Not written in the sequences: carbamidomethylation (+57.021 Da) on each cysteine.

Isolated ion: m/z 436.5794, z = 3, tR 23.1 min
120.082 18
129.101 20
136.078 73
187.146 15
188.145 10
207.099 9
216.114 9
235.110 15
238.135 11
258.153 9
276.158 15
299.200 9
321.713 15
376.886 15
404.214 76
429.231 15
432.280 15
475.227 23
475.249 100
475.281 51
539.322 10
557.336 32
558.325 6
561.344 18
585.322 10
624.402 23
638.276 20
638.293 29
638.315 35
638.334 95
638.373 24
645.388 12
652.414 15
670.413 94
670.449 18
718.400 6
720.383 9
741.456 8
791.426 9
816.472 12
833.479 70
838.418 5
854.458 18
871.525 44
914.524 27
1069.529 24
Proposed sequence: LKLDSLYAGAEK [very strong]
Modified residues: none; Error: +2.4 ppm; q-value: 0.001; Stretches of unproven order: L1-D4, G9-A10, E11-K12
Peak identities:
475.249  y5
670.413  b6
404.214  y4
136.078  Y immonium
833.479  b7
638.315  y6
557.336  b5
129.101  y1-H2O
652.414  b6-H2O
276.158  y2
429.231  internal LDSL
539.322  b5-H2O
838.418  y8

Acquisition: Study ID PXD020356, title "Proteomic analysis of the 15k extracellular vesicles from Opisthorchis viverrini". Biological source: Opisthorchis viverrini. The study characterises the proteome of the larger extracellular vesicles (microvesicles pelleting at 15,000 g) released by the liver fluke Opisthorchis viverrini. Vesicles were split into surface-exposed peptides, luminal cargo and membrane-associated proteins, and each fraction was analysed by LC-MS/MS. Proteolysis was carried out with trypsin. Instrument for these spectra: TripleTOF 6600.